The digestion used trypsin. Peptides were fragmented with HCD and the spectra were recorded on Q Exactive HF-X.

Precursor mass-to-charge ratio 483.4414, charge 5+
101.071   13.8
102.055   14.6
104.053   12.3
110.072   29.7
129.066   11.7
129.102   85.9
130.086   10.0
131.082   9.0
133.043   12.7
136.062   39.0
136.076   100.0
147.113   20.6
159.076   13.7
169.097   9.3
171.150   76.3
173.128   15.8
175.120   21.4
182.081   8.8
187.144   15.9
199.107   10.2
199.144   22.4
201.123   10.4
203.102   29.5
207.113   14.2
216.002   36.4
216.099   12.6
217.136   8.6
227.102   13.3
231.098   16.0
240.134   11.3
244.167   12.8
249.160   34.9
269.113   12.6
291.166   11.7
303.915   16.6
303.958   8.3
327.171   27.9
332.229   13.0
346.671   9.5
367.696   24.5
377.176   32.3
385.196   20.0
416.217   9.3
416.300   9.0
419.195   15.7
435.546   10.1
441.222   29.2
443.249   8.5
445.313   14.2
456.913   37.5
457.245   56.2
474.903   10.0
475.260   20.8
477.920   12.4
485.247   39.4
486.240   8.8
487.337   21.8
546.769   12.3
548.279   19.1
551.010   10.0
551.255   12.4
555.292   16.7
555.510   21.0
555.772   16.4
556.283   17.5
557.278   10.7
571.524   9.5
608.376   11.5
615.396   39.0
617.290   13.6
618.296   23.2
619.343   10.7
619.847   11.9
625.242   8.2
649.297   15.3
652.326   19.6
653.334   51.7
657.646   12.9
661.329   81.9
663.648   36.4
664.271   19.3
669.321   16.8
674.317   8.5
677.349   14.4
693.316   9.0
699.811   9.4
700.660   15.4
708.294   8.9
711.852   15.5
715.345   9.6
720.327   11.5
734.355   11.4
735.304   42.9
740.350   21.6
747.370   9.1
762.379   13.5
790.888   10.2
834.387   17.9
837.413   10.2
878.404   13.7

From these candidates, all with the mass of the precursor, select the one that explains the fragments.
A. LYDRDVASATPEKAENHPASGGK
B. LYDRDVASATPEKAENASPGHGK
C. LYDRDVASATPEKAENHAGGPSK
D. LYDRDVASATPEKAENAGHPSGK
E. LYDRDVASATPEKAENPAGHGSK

E

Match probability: 0.99
Peaks accounted for: Imm-E at 102.055 | Imm-H at 110.072 | y1-18 at 129.102 | y1-17 at 130.086 | Imm-Y at 136.076 | y1 at 147.113 | a2 at 249.160 | y3 at 291.166 | y7^2 at 327.171 | y13^3 at 441.222 | y14^3 at 474.903 | y5 at 485.247 | b10^2 at 546.769 | b4 at 548.279 | y6 at 556.283 | y13-18^2 at 652.326 | y7 at 653.334 | y13^2 at 661.329 | PEKAEN internal at 669.321 | y14^2 at 711.852 | b13-17^2 at 715.345 | y15^2 at 747.370 | b6 at 762.379 | y16^2 at 790.888 | y9-18 at 878.404